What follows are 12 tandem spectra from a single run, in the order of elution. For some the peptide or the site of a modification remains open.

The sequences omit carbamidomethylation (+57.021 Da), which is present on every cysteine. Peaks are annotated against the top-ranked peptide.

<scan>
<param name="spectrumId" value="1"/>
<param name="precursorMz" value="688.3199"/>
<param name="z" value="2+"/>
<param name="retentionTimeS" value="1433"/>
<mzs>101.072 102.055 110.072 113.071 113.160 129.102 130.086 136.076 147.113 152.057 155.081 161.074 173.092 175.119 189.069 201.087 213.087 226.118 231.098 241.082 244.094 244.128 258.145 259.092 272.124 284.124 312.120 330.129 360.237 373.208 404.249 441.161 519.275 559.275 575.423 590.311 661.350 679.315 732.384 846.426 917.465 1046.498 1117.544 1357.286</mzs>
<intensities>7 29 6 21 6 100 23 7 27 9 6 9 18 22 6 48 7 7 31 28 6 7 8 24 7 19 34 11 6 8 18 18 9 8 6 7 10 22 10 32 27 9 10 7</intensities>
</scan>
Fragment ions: y1 147.11 | y3 404.25 | y4 519.28 | y5 590.31 | y6 661.35 | y7 732.38 | y8 846.43 | y9 917.47 | y10 1046.50 | y11 1117.54 | y11++ 559.28 | b2 259.09 | b3 330.13 | y1-H2O 129.10 | y1-NH3 130.09 | y2-H2O 258.15 | b2-H2O 241.08 | b3-H2O 312.12 | b4-H2O 441.16 | a1 102.06 | a2 231.10 | parent-H2O++ 679.32 | int(EA-CO) 173.09 | int(EA) 201.09 | int(DK) 244.13 | int(AEA) 272.12
Peptide: EEAEANAAADKEK 0.99
Modified residues: none | Chemical formula: C55H90N16O25 | Monoisotopic mass: 1374.6263 Da | Protein: Chaperone protein DnaK (dnaK, G9FI63) | Position in protein: 511-523 | Peptide ends: one end was not made by the enzyme

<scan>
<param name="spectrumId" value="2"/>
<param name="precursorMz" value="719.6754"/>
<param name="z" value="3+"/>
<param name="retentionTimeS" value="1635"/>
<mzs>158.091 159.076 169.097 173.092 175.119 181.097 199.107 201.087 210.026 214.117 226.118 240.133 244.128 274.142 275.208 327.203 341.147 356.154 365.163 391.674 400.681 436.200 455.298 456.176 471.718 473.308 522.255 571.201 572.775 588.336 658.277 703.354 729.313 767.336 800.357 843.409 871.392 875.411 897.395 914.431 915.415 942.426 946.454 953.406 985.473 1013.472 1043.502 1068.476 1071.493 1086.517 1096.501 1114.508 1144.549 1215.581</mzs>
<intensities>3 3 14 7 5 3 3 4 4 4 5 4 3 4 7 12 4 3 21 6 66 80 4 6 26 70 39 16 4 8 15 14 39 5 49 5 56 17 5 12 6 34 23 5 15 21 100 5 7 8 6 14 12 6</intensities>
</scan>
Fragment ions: -
Peptide: no peptide assigned

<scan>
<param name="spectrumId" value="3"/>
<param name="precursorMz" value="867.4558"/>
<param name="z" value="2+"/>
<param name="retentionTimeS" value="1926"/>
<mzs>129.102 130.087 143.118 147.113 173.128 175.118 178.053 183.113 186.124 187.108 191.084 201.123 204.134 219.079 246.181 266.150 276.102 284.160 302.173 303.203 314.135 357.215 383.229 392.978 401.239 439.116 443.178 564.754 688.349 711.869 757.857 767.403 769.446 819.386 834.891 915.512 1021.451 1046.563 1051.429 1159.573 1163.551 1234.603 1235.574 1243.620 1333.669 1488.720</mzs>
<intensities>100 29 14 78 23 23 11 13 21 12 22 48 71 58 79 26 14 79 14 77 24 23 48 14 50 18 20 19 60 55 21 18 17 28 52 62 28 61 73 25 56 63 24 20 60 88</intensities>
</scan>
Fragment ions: y1 147.11 | y2 246.18 | y6 688.35 | y7 819.39 | y9 1021.45 | y10 1163.55 | y11 1234.60 | y12 1333.67 | y14++ 767.40 | b2 201.12 | b3 302.17 | b4 401.24 | b9 915.51 | b10 1046.56 | b14 1488.72 | y1-H2O 129.10 | y1-NH3 130.09 | y3-H2O 357.22 | b2-H2O 183.11 | b3-H2O 284.16 | b4-H2O 383.23 | a2 173.13 | int(P[Oxidation]AE) 314.14 | int(P[Oxidation]AEE) 443.18
Peptide: VTTVVAK[Methyl]SDMP[Oxidation]AEEVK 0.85
Modified residues: methylation on K7 and oxidation on P11 | Chemical formula: C74H128N18O27S | Monoisotopic mass: 1732.8917 Da | Protein: Tr-type G domain-containing protein (PANT1444_LOCUS10410, A0A7S0ELL7) | Position in protein: 460-475

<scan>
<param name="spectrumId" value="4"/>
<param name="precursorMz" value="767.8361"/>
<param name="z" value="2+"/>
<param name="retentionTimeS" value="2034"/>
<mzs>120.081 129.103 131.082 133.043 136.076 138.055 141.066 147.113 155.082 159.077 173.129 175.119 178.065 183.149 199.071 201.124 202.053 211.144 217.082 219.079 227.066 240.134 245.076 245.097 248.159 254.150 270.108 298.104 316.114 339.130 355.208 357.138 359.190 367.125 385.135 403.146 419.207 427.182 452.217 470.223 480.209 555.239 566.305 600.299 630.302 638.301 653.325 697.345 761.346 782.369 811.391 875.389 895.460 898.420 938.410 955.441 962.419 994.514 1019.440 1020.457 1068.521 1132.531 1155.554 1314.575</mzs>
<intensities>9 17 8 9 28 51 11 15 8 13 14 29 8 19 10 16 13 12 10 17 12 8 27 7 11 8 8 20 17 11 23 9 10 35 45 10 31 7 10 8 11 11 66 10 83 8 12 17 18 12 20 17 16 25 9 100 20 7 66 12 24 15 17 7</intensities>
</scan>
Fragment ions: y1 147.11 | y2 248.16 | y5 653.33 | y6 782.37 | y7 895.46 | y8 994.51 | y10 1314.58 | b2 219.08 | y1-H2O 129.10 | y3-NH3 359.19 | b2-CH4SO 155.08 | immonium C(cam) 133.04 | immonium Y 136.08
Peptide: AM[Oxidation]CCVLENYQTK as its M+2 isotope 0.90
Modified residues: oxidation on M2 | Chemical formula: C62H101N17O22S3 | Monoisotopic mass: 1531.6469 Da | Protein: serine--tRNA ligase (PANT1444_LOCUS15412, A0A7S0F1D6) | Position in protein: 401-412

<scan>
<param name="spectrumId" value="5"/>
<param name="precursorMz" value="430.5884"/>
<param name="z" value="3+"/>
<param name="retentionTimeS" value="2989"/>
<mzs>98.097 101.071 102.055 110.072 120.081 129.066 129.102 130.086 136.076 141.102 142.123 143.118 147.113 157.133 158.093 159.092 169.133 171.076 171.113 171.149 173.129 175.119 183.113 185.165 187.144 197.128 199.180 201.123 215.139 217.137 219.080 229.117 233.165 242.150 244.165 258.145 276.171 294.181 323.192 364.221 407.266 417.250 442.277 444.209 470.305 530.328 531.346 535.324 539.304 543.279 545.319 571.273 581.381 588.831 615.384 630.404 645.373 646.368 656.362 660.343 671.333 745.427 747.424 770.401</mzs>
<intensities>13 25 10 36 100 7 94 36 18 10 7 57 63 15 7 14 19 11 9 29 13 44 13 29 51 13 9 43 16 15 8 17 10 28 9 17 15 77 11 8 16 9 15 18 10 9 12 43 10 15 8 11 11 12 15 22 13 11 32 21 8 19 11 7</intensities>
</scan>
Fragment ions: y1 147.11 | y2 294.18 | y3 407.27 | y5 535.32 | y10++ 539.30 | y11++ 588.83 | b6 656.36 | y1-H2O 129.10 | y1-NH3 130.09 | y2-H2O 276.17 | b3-H2O++ 169.13 | a2 185.17 | parent++ 645.37 | int(GAI) 242.15 | int(K[Methyl]DEG) 444.21 | immonium E 102.06 | immonium F 120.08
Peptide: IVK[Methyl]DEGVGAIFK 0.40; else IVKD[Methyl]EGVGAIFK 0.35; else IVKDE[Methyl]GVGAIFK 0.15
Same sequence; the site is what is uncertain.
Protein: ADP/ATP translocase (PANT1444_LOCUS9932, A0A7S0HHP4) | Position in protein: 311-322

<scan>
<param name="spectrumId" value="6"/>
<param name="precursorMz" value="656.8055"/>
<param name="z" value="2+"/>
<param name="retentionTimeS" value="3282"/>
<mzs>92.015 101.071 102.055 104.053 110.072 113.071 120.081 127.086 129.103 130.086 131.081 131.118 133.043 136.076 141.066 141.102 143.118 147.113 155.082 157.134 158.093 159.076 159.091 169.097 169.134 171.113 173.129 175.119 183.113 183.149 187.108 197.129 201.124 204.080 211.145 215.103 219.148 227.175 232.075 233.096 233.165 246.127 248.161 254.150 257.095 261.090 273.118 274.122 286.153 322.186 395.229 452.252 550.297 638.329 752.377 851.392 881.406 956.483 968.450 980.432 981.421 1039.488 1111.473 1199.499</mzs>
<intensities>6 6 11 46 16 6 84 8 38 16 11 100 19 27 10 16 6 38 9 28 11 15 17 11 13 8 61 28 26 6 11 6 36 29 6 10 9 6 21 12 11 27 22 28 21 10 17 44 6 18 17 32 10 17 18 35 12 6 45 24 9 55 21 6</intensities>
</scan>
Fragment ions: y1 175.12 | y2 322.19 | y4 550.30 | y7 851.39 | y8 980.43 | y9 1111.47 | b2 201.12 | y1-NH3 158.09 | b2-H2O 183.11 | a2 173.13 | immonium E 102.06 | immonium M 104.05 | immonium F 120.08
Peptide: SLMEGEDVEFR as its M+1 isotope 0.99
Modified residues: none | Chemical formula: C55H86N14O21S | Monoisotopic mass: 1310.5813 Da | Protein: CSD domain-containing protein (PANT1444_LOCUS8356, A0A7S0EH47) | Position in protein: 150-160

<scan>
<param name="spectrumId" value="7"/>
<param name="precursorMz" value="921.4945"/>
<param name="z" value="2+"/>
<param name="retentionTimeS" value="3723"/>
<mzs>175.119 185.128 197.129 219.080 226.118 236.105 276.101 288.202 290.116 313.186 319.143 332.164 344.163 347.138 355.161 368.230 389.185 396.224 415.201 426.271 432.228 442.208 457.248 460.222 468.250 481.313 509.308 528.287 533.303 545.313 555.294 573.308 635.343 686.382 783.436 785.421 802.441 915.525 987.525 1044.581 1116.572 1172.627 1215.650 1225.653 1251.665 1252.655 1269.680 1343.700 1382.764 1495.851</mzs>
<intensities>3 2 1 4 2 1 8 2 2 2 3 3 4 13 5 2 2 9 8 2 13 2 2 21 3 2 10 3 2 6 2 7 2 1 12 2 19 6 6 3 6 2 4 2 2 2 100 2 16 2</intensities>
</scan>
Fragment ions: y1 175.12 | y2 288.20 | y10 1172.63 | y11 1269.68 | y11++ 635.34 | b3 226.12 | b6 573.31 | y11-H2O 1251.67 | y11-NH3 1252.66 | b6-H2O 555.29
Peptide: APGIYAPTIEGQEK[Formyl]ALR 0.20; else APGIYAPT[Formyl]IEGQEKALR 0.20
Same sequence; the site is what is uncertain.

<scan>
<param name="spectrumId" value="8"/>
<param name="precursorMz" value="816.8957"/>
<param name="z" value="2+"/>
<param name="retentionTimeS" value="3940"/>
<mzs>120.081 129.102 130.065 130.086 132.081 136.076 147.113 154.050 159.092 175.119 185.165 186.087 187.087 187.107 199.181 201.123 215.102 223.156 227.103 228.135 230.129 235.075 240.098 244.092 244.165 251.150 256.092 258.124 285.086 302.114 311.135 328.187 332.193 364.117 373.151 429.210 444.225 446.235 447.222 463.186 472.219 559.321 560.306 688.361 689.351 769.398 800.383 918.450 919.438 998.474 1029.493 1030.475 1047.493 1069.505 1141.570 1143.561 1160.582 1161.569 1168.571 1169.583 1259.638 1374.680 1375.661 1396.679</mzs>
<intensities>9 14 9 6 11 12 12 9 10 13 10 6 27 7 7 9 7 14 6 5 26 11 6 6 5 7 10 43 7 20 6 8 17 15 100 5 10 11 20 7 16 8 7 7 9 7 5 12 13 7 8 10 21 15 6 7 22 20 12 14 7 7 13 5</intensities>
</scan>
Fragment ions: y1 147.11 | y3 332.19 | y4 446.24 | y5 559.32 | y6 688.36 | y8 918.45 | y9 1047.49 | y10 1160.58 | y11 1259.64 | y12 1374.68 | b2 258.12 | b3 373.15 | b4 472.22 | y1-H2O 129.10 | y1-NH3 130.09 | y4-NH3 429.21 | y7-NH3 800.38 | y9-H2O 1029.49 | y9-NH3 1030.48 | y10-NH3 1143.56 | a2 230.13 | a4 444.23 | int(GQ) 186.09 | int(DV-CO) 187.11 | int(DV) 215.10 | int(LN) 228.14 | int(WD) 302.11 | int(DVI) 328.19 | immonium W 159.09
Peptide: AWDVIETEELNGQK as its M+1 isotope 0.50; else AWDVIETEELN[Deamidated]GQK 0.20
Either deamidation, or the instrument picked a heavier isotope.

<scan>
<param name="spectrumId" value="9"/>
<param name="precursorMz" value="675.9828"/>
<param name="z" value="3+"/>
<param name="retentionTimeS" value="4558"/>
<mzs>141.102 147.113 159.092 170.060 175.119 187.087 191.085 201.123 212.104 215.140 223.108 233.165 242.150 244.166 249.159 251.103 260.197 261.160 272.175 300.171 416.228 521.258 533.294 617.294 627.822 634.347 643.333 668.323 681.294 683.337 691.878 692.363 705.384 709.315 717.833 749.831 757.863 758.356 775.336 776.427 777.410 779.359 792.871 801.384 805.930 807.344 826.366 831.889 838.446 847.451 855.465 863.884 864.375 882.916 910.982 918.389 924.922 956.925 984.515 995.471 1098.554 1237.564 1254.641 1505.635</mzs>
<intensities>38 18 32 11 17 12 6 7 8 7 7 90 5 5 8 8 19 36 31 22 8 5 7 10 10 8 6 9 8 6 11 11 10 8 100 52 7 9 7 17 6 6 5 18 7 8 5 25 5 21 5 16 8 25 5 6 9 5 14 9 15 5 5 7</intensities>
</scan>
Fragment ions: y1 175.12 | y6 681.29 | y13++ 749.83 | y14++ 807.34 | y15++ 863.88 | y16++ 956.93 | b2 300.17 | y13-CH4SO++ 717.83 | y15-CH4SO++ 831.89 | y16-CH4SO++ 924.92 | a2 272.18 | immonium W 159.09
Peptide: IWLDPNEVNEISM[Oxidation]ANSR with a sodium ion in place of a proton (+21.982 Da); the site is not settled 0.40

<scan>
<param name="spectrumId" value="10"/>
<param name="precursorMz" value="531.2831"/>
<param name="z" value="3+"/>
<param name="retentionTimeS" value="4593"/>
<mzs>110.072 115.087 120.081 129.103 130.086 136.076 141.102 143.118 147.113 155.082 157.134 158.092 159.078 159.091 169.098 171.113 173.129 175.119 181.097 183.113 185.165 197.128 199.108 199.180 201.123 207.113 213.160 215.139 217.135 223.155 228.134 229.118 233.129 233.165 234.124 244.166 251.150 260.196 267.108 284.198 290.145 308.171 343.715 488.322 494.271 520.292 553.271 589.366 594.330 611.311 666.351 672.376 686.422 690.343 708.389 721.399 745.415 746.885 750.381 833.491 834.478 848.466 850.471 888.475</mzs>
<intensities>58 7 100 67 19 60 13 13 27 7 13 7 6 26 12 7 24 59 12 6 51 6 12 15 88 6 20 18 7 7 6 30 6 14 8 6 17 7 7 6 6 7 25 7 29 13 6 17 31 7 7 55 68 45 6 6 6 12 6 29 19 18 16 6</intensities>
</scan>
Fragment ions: y1 175.12 | y2 290.15 | y11++ 611.31 | y13++ 690.34 | y14++ 746.89 | b2 213.16 | b9 888.48 | y1-NH3 158.09 | a2 185.17
Peptide: VLGTPVDAIIATEDR and a sodium ion in place of a proton (+21.982 Da), position not fixed by the fragments 0.40

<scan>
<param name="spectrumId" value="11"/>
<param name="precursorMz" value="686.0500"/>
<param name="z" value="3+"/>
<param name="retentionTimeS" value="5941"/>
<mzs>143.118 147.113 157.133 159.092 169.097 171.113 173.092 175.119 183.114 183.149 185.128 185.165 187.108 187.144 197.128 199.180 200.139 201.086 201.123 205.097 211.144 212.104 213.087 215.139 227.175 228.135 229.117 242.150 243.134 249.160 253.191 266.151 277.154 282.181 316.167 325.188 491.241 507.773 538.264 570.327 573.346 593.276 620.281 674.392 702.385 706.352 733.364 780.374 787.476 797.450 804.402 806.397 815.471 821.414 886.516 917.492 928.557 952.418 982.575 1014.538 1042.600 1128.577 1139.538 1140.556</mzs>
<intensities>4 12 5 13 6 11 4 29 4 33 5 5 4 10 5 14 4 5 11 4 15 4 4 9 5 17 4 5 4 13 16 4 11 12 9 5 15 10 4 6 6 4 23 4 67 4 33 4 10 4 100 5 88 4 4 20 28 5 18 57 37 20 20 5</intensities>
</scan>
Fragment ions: y1 175.12 | y4 491.24 | y5 620.28 | y6 733.36 | y7 804.40 | y8 917.49 | y9 1014.54 | y9++ 507.77 | y10 1128.58 | b5 573.35 | b6 702.39 | b7 815.47 | b8 928.56 | b9 1042.60 | b10++ 570.33 | b2-NH3 253.19 | b7-H2O 797.45 | a6 674.39 | a7 787.48 | int(IA-CO) 157.13 | int(TA) 173.09 | int(PI-CO) 183.15 | int(IA) 185.13 | int(LI-CO) 199.18 | int(IN-CO) 200.14 | int(AE) 201.09 | int(PI) 211.14 | int(NP) 212.10 | int(EL-CO) 215.14 | int(LI) 227.18 | int(IN) 228.14 | int(EL) 243.13 | int(PIA) 282.18 | int(INP) 325.19
Peptide: IK[Dimethyl]MTAELINPIAIEQGMR 0.85
Modified residues: dimethylation on K2 | Chemical formula: C90H158N24O26S2 | Monoisotopic mass: 2055.1221 Da | Protein: Elongation factor Tu (tufA, G9FI86) | Position in protein: 372-389

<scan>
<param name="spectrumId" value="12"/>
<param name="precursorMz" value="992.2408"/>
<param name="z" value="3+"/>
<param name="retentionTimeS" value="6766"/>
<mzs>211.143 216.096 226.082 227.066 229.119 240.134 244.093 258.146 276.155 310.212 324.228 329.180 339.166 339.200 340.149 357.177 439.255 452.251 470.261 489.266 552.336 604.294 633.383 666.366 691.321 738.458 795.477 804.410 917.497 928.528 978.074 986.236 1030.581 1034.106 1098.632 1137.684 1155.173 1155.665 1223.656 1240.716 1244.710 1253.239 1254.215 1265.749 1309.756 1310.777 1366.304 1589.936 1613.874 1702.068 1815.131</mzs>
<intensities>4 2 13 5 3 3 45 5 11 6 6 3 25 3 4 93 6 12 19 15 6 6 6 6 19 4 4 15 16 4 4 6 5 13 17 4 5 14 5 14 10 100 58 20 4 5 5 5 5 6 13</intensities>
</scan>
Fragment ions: y2 276.16 | y4 489.27 | y5 604.29 | y6 691.32 | y7 804.41 | y8 917.50 | y9 1030.58 | y11 1240.72 | y18++ 1034.11 | y19++ 1098.63 | y20++ 1155.17 | y22++ 1253.24 | y23++ 1309.76 | y24++ 1366.30 | b2 244.09 | b3 357.18 | b4 470.26 | y2-H2O 258.15 | y22-NH3++ 1244.71 | b2-H2O 226.08 | b2-NH3 227.07 | b3-H2O 339.17 | b3-NH3 340.15 | b4-H2O 452.25 | b14-NH3 1589.94 | a2 216.10 | a3 329.18 | parent-H2O+++ 986.24 | int(LP) 211.14 | int(DL) 229.12 | int(LPV) 310.21 | int(LLP) 324.23 | int(QPL) 339.20 | int(DLLP) 439.26 | int(PVLEL) 552.34 | y20++ isotope 1155.67
Peptide: QDLLPVLELVTK[Trimethyl]TNQPLLIISDNVEK 0.80

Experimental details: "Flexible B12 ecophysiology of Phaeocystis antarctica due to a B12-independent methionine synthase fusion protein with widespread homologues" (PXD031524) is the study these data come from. Species sampled: Phaeocystis antarctica. Protease: trypsin. Note that the instrument was Q Exactive.